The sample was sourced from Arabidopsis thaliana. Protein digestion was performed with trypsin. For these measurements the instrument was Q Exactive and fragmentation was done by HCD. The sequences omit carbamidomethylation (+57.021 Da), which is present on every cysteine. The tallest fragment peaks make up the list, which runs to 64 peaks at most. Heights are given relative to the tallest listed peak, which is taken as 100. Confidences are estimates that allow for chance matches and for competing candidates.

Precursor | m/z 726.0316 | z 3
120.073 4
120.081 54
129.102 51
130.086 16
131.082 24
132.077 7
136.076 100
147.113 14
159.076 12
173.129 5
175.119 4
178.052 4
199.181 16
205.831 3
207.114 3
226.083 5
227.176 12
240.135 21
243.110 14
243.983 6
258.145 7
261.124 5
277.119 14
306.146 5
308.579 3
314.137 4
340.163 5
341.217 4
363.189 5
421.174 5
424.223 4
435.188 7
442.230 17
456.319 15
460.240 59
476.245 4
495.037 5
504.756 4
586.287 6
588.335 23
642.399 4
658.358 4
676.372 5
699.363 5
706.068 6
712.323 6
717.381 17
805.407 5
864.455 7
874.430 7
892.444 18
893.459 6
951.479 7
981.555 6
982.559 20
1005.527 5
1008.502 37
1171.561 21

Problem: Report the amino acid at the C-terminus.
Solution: K = lysine.

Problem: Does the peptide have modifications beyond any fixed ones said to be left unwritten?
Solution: No, none.

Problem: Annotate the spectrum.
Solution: 136.076 (Y immonium), 460.240 (y4), 120.081 (F immonium), 129.102 (y1-H2O), 1008.502 (y9), 131.082 (a2), 588.335 (y5), 1171.561 (y10), 892.444 (b8), 442.230 (y4-H2O), 717.381 (y6), 130.086 (y1-NH3), 147.113 (y1), 277.119 (int(FE)), 159.076 (b2), 864.455 (y7), 951.479 (y8), 435.188 (b4), 258.145 (y2-H2O), 874.430 (b8-H2O), 586.287 (y10++), 805.407 (b7), 421.174 (int(GSFE)), 699.363 (y6-H2O), 306.146 (b3), 1005.527 (b9), 676.372 (b6), 363.189 (y3), 504.756 (y9++), 658.358 (b6-H2O), 476.245 (y8++), 314.137 (int(PSE))

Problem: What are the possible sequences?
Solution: SAFEKLESIYGSFEKPSEK (99%)

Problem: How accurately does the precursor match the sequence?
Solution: A theoretical m/z of 726.0318 puts the error at -0.3 ppm.

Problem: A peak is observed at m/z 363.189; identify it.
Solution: m/z 363.189: y3, the last 3 residues (SEK), charge 1+.

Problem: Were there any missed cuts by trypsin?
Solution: 1 altogether: after K5.

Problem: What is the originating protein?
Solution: Large ribosomal subunit protein uL4y (RPL4D, P49691), residues 262 to 280 (not unique: other genes encoding it, 8).